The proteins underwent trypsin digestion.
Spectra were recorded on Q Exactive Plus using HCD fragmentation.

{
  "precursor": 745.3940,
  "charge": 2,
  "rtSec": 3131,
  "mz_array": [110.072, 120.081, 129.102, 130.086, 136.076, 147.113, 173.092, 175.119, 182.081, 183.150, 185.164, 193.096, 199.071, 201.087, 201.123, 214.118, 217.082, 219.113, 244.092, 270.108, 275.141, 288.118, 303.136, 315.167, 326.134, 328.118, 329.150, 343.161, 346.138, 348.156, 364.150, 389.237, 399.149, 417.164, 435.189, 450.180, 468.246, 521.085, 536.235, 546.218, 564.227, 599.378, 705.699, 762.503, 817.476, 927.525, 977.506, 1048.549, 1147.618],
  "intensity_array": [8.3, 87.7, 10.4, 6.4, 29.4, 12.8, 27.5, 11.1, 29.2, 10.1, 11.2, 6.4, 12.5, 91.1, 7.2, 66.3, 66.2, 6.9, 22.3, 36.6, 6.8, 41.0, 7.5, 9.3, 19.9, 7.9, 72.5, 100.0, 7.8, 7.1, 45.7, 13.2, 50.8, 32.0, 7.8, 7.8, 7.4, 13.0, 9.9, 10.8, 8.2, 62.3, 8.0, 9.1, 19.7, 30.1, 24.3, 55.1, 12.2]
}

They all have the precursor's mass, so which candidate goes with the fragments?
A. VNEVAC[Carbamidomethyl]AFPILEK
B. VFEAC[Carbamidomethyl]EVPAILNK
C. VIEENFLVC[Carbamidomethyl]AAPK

Answer: A (VNEVAC[Carbamidomethyl]AFPILEK). Per candidate, the matched b and y ions number 9 for A, 1 for B and 1 for C.

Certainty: 90%
Ion assignments:
120.081	imm F
129.102	y1-H2O
130.086	y1-NH3
147.113	y1
214.118	b2
315.167	a3
326.134	b3-NH3
343.161	b3
389.237	y3
450.180	internal AC[Carbamidomethyl]AF
599.378	y5
817.476	y7
977.506	y8
1048.549	y9
1147.618	y10